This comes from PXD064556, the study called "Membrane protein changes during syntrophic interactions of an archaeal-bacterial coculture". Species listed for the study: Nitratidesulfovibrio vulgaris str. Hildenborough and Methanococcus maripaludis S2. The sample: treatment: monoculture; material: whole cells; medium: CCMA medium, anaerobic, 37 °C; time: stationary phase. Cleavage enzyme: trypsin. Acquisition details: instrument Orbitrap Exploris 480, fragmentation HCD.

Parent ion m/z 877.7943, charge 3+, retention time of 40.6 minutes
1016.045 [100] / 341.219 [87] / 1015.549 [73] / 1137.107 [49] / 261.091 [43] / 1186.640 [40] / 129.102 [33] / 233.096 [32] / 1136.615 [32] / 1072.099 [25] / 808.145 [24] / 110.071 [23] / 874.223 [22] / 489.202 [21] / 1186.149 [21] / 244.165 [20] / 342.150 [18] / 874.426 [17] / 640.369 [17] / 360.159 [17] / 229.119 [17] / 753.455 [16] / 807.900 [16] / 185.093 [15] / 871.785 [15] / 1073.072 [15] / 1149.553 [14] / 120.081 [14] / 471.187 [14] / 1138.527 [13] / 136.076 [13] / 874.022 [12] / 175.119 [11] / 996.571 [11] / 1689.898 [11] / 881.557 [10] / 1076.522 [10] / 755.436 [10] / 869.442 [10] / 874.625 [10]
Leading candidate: EMVELPMRYPELFDKLGIEPPK (prob. 99%)
Mods: none | Precursor error: +4.7 ppm | Bond coverage: 11 of 21 | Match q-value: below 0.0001 | Protein's organism: Methanococcus maripaludis | Observed mass: 2630.361 Da | Order not shown by the fragments: E1-M2, P6-Y9, P10-F13, G17-E19, P21-K22
Ions assigned: 120.081 [Imm-F] | 129.102 [y(1)-H2O] | 136.076 [Imm-Y] | 229.119 [int(VE)] | 233.096 [a(2)] | 244.165 [y(2)] | 261.091 [b(2)] | 341.219 [y(3)] | 342.150 [b(3)-H2O] | 360.159 [b(3)] | 471.187 [b(4)-H2O] | 489.202 [b(4)] | 640.369 [y(6)] | 753.455 [y(7)] | 871.785 [parent-H2O+++] | 881.557 [y(8)] | 996.571 [y(9)] | 1015.549 [y(17)++] | 1016.045 [y(17)++ M+1] | 1072.099 [y(18)++] | 1136.615 [y(19)++] | 1137.107 [y(19)++ M+1] | 1149.553 [b(9)] | 1186.149 [y(20)++] | 1186.640 [y(20)++ M+1]